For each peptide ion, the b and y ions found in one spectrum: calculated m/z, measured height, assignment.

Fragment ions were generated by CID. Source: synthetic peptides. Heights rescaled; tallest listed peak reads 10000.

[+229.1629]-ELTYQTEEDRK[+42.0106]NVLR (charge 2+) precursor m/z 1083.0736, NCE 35
359.2128 1000 [b1]
387.2714 200 [y3]
471.7776 200 [y7^2]
472.2969 1300 [b2]
501.3144 400 [y4]
536.2989 200 [y8^2]
573.3445 1500 [b3]
671.4199 4600 [y5]
715.3734 100 [y11^2]
736.4079 1500 [b4]
747.8673 300 [b10^2]
796.9050 700 [y12^2]
827.5210 7700 [y6]
832.9201 100 [b11^2]
847.4288 800 [y13^2]
864.4664 2500 [b5]
889.9415 1801 [b12^2]
903.9709 7402 [y14^2]
939.4758 2300 [b13^2]
942.5479 2100 [y7]
965.5141 1100 [b6]
996.0178 3301 [b14^2]
1071.5906 200 [y8]
1094.5568 1500 [b7]
1223.5994 3401 [b8]
1301.6808 400 [y10]
1338.6262 10000 [b9]
1494.7274 600 [b10]
1664.8329 200 [b11]
1693.8503 100 [y13]
1778.8759 300 [b12]
1877.9442 300 [b13]
1991.0283 1500 [b14]

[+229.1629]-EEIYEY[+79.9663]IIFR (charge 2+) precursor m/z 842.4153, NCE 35
322.1874 2300 [y2]
359.2128 3799 [b1]
396.1962 300 [y5^2]
435.2714 1200 [y3]
460.7175 900 [y6^2]
488.2554 8101 [b2]
542.2491 1200 [y7^2]
548.3555 800 [y4]
598.7912 1801 [y8^2]
601.3395 6499 [b3]
663.3125 1200 [y9^2]
764.4028 8398 [b4]
791.3851 10000 [y5]
893.4454 4700 [b5]
920.4277 2100 [y6]
1083.4911 8301 [y7]
1136.4751 5000 [b6]
1196.5752 6299 [y8]
1249.5591 3799 [b7]
1325.6177 2000 [y9]
1362.6432 4199 [b8]
1509.7115 2400 [b9]

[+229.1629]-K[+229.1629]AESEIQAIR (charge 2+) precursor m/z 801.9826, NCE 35
359.2401 392 [y3]
473.2536 196 [y8^2]
487.2987 588 [y4]
502.2949 1372 [b5^2]
558.8369 2354 [b6^2]
587.4281 2942 [b1]
600.3828 5884 [y5]
622.8661 7256 [b7^2]
658.4652 10000 [b2]
714.9268 2744 [b9^2]
729.4254 392 [y6]
787.5078 3726 [b3]
816.4574 3333 [y7]
874.5399 392 [b4]
945.5000 1177 [y8]
1003.5825 4119 [b5]
1016.5371 3726 [y9]
1116.6665 980 [b6]
1244.7251 980 [b7]
1315.7622 1765 [b8]
1428.8462 3333 [b9]

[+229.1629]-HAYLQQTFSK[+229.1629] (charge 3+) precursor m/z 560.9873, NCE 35
301.1684 200 [b3^2]
305.6917 200 [y3^2]
356.2156 300 [y4^2]
357.7104 700 [b4^2]
367.2291 100 [b1]
376.2757 4500 [y1]
420.2448 1200 [y5^2]
421.7397 4299 [b5^2]
438.2662 300 [b2]
463.3078 10000 [y2]
484.2741 800 [y6^2]
485.7690 8398 [b6^2]
536.2928 7100 [b7^2]
540.8162 900 [y7^2]
601.3296 9902 [b3]
610.3762 9502 [y3]
653.3431 3601 [b9^2]
657.8664 100 [y9^2]
711.4238 3101 [y4]
714.4136 1600 [b4]
839.4824 1000 [y5]
842.4722 1899 [b5]
970.5308 400 [b6]

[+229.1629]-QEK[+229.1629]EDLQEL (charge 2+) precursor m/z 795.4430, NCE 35
358.2288 300 [b1]
487.2714 1300 [b2]
544.8030 10000 [b5^2]
601.3451 1300 [b6^2]
665.3744 5601 [b7^2]
729.8957 7402 [b8^2]
844.5293 200 [b3]
973.5718 200 [b4]
1088.5988 700 [b5]
1103.6146 500 [y7]
1201.6829 400 [b6]
1232.6571 300 [y8]
1329.7415 100 [b7]

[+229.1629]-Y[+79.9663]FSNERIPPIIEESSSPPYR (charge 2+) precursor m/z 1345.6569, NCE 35
435.2350 100 [y3]
473.1999 400 [b1]
532.2878 3000 [y4]
619.3198 700 [y5]
620.2683 300 [b2]
706.3519 600 [y6]
707.3003 200 [b3]
793.3839 1801 [y7]
820.4260 100 [b11^2]
821.3433 600 [b4]
870.9676 400 [y15^2]
884.9473 100 [b12^2]
922.4265 1700 [y8]
935.4889 200 [y16^2]
949.4686 200 [b13^2]
950.3858 1400 [b5]
992.5104 400 [y17^2]
1036.0264 700 [y18^2]
1051.4691 800 [y9]
1080.0166 400 [b16^2]
1106.4869 1300 [b6]
1109.5605 1200 [y19^2]
1128.5430 200 [b17^2]
1164.5531 1300 [y10]
1177.0693 200 [b18^2]
1219.5710 6499 [b7]
1258.6011 1000 [b19^2]
1277.6372 700 [y11]
1316.6238 900 [b8]
1374.6899 500 [y12]
1471.7427 10000 [y13]
1526.7606 800 [b10]
1584.8268 1000 [y14]
1639.8446 600 [b11]
1740.9279 1200 [y15]
1768.8872 900 [b12]
1869.9705 400 [y16]
1897.9298 1000 [b13]
1984.0134 100 [y17]
1984.9619 200 [b14]

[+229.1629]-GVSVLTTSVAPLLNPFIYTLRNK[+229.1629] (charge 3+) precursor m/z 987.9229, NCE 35
376.2757 1282 [y1]
386.2601 769 [b2]
430.7794 256 [y5^2]
473.2921 1538 [b3]
490.3187 513 [y2]
572.3605 3847 [b4]
646.4198 769 [y3]
685.4446 3847 [b5]
690.9137 3847 [y9^2]
747.9351 2051 [y10^2]
759.5038 1025 [y4]
786.4922 2564 [b6]
804.4772 1538 [y11^2]
860.5515 1025 [y5]
861.0192 1282 [y12^2]
887.5400 1794 [b7]
909.5456 10000 [y13^2]
945.0641 7693 [y14^2]
974.5720 1025 [b8]
994.5983 513 [y15^2]
1023.6149 1282 [y6]
1038.1144 2308 [y16^2]
1073.6404 1538 [b9]
1088.6382 2821 [y17^2]
1136.6989 1282 [y7]
1139.1620 4617 [y18^2]
1144.6775 6920 [b10]
1195.7041 4101 [y19^2]
1236.7250 1282 [b21^2]
1241.7302 513 [b11]
1245.2383 1025 [y20^2]
1283.7673 769 [y8]
1288.7543 2051 [y21^2]
1293.7465 1282 [b22^2]
1338.2885 513 [y22^2]
1354.8143 769 [b12]
1380.8201 5129 [y9]
1467.8984 513 [b13]
1494.8630 2564 [y10]
1581.9413 1282 [b14]
1607.9470 513 [y11]
1818.0839 2821 [y13]
1889.1210 513 [y14]

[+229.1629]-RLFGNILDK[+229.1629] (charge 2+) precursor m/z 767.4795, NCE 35
359.2390 200 [y4^2]
376.2757 6899 [y1]
386.2713 500 [b1]
491.3027 500 [y2]
499.3554 100 [b2]
579.8453 2500 [b8^2]
604.3867 500 [y3]
646.4238 200 [b3]
703.4453 200 [b4]
717.4708 500 [y4]
817.4882 300 [b5]
831.5137 100 [y5]
888.5352 400 [y6]
930.5723 300 [b6]
1035.6036 500 [y7]
1043.6564 600 [b7]
1148.6876 1000 [y8]
1158.6832 10000 [b8]

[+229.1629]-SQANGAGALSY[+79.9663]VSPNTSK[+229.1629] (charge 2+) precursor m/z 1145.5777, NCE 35
376.2757 2100 [y1]
445.2608 1899 [b2]
463.3078 1600 [y2]
516.2979 1500 [b3]
564.3555 1600 [y3]
630.3409 3201 [b4]
646.3102 300 [y9^2]
678.3984 1100 [y4]
687.3623 2000 [b5]
738.3708 400 [y11^2]
758.3994 5000 [b6]
766.8816 500 [y12^2]
775.4511 10000 [y5]
802.4001 500 [y13^2]
815.4209 3101 [b7]
830.9109 500 [y14^2]
862.4832 10000 [y6]
886.4580 5098 [b8]
887.9324 1600 [y15^2]
923.4509 300 [y16^2]
961.5516 3899 [y7]
987.4802 600 [y17^2]
999.5421 6001 [b9]
1086.5741 5098 [b10]
1204.5812 1500 [y8]
1291.6133 3999 [y9]
1329.6038 1500 [b11]
1404.6974 3501 [y10]
1428.6721 4600 [b12]
1475.7345 1100 [y11]
1515.7042 2100 [b13]
1532.7559 2900 [y12]
1603.7930 900 [y13]
1612.7570 200 [b14]
1660.8145 1801 [y14]
1726.7999 800 [b15]
1774.8574 1200 [y15]
1827.8475 900 [b16]
1845.8945 900 [y16]
1914.8796 700 [b17]

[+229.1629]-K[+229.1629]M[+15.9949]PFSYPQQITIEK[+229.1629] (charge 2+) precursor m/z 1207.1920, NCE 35
376.2757 4299 [y1]
505.3183 5498 [y2]
587.4281 6899 [b1]
618.4024 1801 [y3]
663.3701 100 [b7^2]
674.8873 500 [y9^2]
718.4033 200 [y10^2]
719.4501 4299 [y4]
727.3994 600 [b8^2]
734.4635 2000 [b2]
791.4286 1200 [b9^2]
831.5163 200 [b3]
832.5341 2500 [y5]
847.9706 1100 [b10^2]
898.4945 700 [b11^2]
913.9816 5400 [y13^2]
955.0365 900 [b12^2]
960.5927 800 [y6]
978.5847 2100 [b4]
1019.5578 2900 [b13^2]
1065.6167 900 [b5]
1088.6512 400 [y7]
1185.7041 10000 [y8]
1228.6801 3201 [b6]
1348.7673 5000 [y9]
1435.7994 4700 [y10]
1453.7914 500 [b8]
1581.8500 1300 [b9]
1582.8678 1899 [y11]
1679.9205 8501 [y12]
1694.9340 2800 [b10]
1795.9817 3000 [b11]
1826.9559 1600 [y13]
1909.0658 3999 [b12]